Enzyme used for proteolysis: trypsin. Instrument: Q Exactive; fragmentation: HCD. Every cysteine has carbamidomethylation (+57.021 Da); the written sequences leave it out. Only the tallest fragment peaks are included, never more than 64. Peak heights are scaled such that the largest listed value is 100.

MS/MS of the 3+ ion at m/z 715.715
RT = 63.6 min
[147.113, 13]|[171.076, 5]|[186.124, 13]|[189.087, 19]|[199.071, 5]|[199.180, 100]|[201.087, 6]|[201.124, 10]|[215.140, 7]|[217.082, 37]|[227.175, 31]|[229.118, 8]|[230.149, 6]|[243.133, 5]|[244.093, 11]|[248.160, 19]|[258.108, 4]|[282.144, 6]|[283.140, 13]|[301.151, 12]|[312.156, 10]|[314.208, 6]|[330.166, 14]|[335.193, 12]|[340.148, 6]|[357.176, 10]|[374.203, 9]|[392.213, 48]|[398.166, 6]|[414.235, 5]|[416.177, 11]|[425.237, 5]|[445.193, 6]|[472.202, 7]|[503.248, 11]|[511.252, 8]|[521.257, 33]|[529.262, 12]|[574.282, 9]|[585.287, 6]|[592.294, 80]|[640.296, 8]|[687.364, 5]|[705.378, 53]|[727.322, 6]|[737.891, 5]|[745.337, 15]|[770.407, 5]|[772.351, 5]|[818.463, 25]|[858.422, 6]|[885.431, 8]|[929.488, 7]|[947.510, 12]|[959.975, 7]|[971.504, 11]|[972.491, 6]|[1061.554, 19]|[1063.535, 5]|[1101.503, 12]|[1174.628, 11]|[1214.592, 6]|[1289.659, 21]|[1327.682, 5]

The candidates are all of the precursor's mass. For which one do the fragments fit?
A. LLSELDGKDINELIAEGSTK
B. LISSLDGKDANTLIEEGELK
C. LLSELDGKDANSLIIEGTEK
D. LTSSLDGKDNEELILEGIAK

Answer: A (LLSELDGKDINELIAEGSTK).

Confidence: 99%
Explained peaks: 147.113 y1, 248.160 y2, 335.193 y3, 392.213 y4, 521.257 y5, 592.294 y6, 705.378 y7, 818.463 y8, 947.510 y9, 1061.554 y10, 1174.628 y11, 1289.659 y12, 737.891 y14++, 959.975 y18++, 227.175 b2, 314.208 b3, 971.504 b9, 1327.682 b12, 230.149 y2-H2O, 374.203 y4-H2O, 503.248 y5-H2O, 574.282 y6-H2O, 687.364 y7-H2O, 929.488 y9-H2O, 425.237 b4-H2O, 199.180 a2, 171.076 ST-H2O internal, 186.124 GK internal, 189.087 ST internal, 199.071 SE-H2O internal, 201.087 AE internal, 201.124 LS internal, 215.140 EL-CO internal, 217.082 SE internal, 229.118 LD internal, 243.133 EL internal, 244.093 NE internal, 258.108 AEG internal, 301.151 DGK internal, 312.156 LSE-H2O internal, 330.166 LSE internal, 357.176 INE internal, 414.235 LDGK internal, 416.177 DGKD internal, 445.193 SELD internal, 472.202 DINE internal